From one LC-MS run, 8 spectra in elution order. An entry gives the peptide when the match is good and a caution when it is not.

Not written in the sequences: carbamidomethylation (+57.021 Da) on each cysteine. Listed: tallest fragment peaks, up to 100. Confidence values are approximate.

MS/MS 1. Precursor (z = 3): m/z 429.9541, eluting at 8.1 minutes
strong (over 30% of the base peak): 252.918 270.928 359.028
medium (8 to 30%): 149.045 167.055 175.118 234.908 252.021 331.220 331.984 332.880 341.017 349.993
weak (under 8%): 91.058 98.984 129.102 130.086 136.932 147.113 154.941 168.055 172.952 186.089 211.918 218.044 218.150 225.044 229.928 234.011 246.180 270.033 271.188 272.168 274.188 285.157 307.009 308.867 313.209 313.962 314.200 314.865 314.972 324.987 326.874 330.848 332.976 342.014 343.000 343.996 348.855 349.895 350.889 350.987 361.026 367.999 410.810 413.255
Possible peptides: no peptide assigned

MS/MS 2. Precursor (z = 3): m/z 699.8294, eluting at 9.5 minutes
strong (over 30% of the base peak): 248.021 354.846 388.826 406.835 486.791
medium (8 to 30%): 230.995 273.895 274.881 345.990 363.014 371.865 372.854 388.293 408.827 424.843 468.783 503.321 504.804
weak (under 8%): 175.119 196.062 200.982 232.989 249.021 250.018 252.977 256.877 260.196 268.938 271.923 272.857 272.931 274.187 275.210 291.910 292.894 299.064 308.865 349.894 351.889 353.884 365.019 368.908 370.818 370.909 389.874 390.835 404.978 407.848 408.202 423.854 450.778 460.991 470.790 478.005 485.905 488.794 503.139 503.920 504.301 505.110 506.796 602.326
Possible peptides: no confident match

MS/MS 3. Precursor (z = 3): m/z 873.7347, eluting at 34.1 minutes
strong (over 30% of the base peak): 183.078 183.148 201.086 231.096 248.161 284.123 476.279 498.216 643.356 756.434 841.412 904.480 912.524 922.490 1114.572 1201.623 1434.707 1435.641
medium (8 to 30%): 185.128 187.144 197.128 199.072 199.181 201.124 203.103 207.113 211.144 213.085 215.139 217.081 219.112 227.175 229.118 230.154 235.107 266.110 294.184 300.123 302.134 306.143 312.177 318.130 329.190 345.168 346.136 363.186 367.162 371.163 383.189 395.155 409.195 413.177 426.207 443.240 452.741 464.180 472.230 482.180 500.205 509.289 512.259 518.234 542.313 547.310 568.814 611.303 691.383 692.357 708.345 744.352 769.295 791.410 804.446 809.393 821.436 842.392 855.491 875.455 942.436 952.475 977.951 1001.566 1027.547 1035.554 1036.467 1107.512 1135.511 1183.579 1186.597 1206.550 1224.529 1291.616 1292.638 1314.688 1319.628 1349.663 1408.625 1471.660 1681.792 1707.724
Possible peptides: unidentified

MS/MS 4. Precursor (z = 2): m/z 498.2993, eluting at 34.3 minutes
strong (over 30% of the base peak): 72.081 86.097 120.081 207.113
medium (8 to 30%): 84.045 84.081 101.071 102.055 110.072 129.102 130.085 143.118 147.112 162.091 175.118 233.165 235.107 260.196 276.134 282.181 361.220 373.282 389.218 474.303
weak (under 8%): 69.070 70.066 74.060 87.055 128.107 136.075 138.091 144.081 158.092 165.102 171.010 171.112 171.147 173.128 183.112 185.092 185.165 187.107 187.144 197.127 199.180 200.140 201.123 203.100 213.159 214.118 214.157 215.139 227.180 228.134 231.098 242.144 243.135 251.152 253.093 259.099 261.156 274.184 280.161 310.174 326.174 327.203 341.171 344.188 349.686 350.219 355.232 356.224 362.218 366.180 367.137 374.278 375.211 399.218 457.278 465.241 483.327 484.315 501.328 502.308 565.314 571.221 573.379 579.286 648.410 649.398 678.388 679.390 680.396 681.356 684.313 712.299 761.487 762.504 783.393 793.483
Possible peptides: {"SFLFQLLK": 0.65}
Annotation:
| m/z | ion |
|---|---|
| 84.05 | Q-NH3 immonium |
| 84.08 | K-NH3 immonium |
| 86.10 | L/I immonium |
| 101.07 | Q immonium |
| 120.08 | F immonium |
| 129.10 | y1-H2O |
| 130.09 | y1-NH3 |
| 147.11 | y1 |
| 207.11 | a2 |
| 235.11 | b2 |
| 260.20 | y2 |
| 276.13 | FQ internal |
| 355.23 | QLL internal |
| 373.28 | y3 |
| 389.22 | LFQ internal |
| 483.33 | y4-H2O |
| 484.32 | y4-NH3 |
| 648.41 | y5 |
| 761.49 | y6 |

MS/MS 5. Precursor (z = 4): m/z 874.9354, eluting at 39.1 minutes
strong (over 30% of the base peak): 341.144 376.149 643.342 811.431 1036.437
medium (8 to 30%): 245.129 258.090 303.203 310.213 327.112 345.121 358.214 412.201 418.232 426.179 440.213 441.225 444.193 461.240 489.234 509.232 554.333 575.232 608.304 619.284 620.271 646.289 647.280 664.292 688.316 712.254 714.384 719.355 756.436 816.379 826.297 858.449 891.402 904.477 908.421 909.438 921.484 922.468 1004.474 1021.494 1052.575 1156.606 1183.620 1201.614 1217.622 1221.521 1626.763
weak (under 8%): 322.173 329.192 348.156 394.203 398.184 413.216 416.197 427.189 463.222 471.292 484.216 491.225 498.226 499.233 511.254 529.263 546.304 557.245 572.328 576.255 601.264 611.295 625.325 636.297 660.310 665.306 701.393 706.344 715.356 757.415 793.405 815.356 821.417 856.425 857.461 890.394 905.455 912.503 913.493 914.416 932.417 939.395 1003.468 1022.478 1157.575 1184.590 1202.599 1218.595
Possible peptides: {"LGDNTYPFLLTFPDYLPCSVMLQPAPQDVGK": 0.90}
Elemental formula: C161H242N36O47S2
Protein: S-arrestin (Sag, P20443)
Protein's organism: Mus musculus
Residues whose order the peaks leave open: L1-Y6, P7-F8, L10-V20, L22-Q23, P26-Q27, V29-K31
Annotation:
| m/z | ion |
|---|---|
| 303.20 | y3 |
| 322.17 | y6++ |
| 327.11 | PCS-H2O internal |
| 341.14 | PQD internal |
| 345.12 | PCS internal |
| 358.21 | PFL internal |
| 376.15 | PDY internal |
| 418.23 | y4 |
| 440.21 | PQDV internal |
| 444.19 | PCSV internal |
| 461.24 | y9-H2O++ |
| 489.23 | PDYL internal |
| 509.23 | PAPQD internal |
| 529.26 | y5-NH3 |
| 575.23 | PCSVM internal |
| 608.30 | PAPQDV internal |
| 625.33 | y6-H2O |
| 636.30 | a6 |
| 643.34 | y6 |
| 646.29 | b6-H2O |
| 664.29 | b6 |
| 688.32 | PCSVML internal |
| 714.38 | y7 |
| 793.41 | y8-H2O |
| 811.43 | y8 |
| 890.39 | b8-H2O |
| 891.40 | b8-NH3 |
| 908.42 | b8 |
| 921.48 | y9-H2O |
| 922.47 | y9-NH3 |
| 1004.47 | b9-NH3 |
| 1021.49 | b9 |
| 1052.58 | y10 |
| 1183.62 | y11 |
| 1217.62 | b11-H2O |
| 1218.60 | b11-NH3 |

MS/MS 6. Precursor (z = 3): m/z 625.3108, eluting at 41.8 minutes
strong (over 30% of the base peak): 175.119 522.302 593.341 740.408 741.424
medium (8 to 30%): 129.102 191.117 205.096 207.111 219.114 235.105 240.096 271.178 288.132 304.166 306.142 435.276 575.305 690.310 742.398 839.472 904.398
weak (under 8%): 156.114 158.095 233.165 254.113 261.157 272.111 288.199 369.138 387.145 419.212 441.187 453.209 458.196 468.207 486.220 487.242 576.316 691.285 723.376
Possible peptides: none found

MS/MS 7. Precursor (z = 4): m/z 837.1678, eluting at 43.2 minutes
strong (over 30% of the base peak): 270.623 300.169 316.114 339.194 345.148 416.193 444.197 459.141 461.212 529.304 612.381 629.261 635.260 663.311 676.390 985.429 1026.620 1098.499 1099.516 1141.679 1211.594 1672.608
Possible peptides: none found

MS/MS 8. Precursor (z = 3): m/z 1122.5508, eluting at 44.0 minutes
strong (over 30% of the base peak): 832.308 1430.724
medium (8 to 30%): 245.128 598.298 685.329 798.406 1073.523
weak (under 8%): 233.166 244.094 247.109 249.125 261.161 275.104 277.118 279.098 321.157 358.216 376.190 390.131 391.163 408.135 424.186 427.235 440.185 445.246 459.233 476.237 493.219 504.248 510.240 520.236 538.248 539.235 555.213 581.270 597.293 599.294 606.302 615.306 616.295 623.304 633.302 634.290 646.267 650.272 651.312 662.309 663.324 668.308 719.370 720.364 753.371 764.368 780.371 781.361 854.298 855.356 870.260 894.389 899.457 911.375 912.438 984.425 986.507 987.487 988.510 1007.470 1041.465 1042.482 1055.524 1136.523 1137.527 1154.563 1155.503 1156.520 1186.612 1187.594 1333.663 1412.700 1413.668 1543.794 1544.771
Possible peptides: unknown

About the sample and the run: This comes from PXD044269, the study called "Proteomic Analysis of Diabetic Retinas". Sample origin: Mus musculus. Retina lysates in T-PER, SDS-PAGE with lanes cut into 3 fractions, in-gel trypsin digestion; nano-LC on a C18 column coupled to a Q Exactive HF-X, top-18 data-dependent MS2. Sample details: strain: C57BL/6J; material: retina; extract: global proteome (no glycan enrichment). The protein sample was treated with trypsin for digestion. Fragmented by HCD.